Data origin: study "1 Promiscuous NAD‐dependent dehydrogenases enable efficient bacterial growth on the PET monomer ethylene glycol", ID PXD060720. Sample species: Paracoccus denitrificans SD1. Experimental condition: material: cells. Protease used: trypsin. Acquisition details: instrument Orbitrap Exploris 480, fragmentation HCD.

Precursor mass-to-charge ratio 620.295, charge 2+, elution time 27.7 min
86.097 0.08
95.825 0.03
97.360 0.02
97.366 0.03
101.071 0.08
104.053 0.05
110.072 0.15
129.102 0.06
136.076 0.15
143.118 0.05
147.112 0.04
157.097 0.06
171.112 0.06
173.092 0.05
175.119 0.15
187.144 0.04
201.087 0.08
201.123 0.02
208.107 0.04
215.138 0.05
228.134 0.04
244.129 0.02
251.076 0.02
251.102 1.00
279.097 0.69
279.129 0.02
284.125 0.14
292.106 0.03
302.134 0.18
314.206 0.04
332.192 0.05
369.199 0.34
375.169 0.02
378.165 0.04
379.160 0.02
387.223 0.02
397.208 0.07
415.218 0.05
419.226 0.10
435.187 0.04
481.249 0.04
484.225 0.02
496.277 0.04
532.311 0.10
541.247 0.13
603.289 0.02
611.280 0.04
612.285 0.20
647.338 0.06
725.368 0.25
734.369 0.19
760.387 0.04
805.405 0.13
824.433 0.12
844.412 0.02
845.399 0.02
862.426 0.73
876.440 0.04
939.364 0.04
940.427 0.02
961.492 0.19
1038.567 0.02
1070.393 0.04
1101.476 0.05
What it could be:
#1 DYVGASDLSNAK (prob. 0.99)
Formula: C52H82N14O21
Order taken from the database: D1-Y2, N10-A11
Peak annotations: 86.097 = immonium L/I, 129.102 = y1-18, 136.076 = immonium Y, 147.112 = y1, 157.097 = int VG, 201.123 = y2-17, 228.134 = int VGA, 251.102 = a2, 279.097 = b2, 332.192 = y3, 378.165 = b3, 419.226 = y4, 435.187 = b4, 481.249 = y10(2+), 532.311 = y5, 647.338 = y6, 734.369 = y7, 805.405 = y8, 844.412 = y9-18, 845.399 = y9-17, 862.426 = y9, 961.492 = y10